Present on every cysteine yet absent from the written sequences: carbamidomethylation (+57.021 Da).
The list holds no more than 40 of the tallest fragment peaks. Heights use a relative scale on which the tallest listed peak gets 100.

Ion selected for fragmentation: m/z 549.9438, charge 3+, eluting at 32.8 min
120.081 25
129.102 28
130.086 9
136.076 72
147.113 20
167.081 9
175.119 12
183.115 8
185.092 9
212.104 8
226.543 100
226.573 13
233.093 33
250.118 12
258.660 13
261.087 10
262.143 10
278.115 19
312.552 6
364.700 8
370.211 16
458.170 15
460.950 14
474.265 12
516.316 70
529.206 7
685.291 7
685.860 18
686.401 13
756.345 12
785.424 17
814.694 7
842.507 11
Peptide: YNPGGMDAGVAVPGSKK
Confidence in the match: good, 90%
Lower-ranked matches: none found
Monoisotopic mass: 1646.8086 Da
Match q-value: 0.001
Precursor neutral mass: 1646.810 Da
Ion assignments: 136.076 imm. Y | 516.316 y5+ | 129.102 y1-H2O+ | 147.113 y1+ | 278.115 b2+ | 685.860 y15++ | 370.211 PGSK internal | 458.170 PGGMD internal | 258.660 y5++ | 250.118 a2+ | 842.507 y9+ | 261.087 b2-NH3+ | 130.086 y1-NH3+ | 212.104 PGG internal | 529.206 PGGMDA internal

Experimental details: Sample from Fomitopsis pinicola. Protease: trypsin. Instrument | Orbitrap Exploris 480.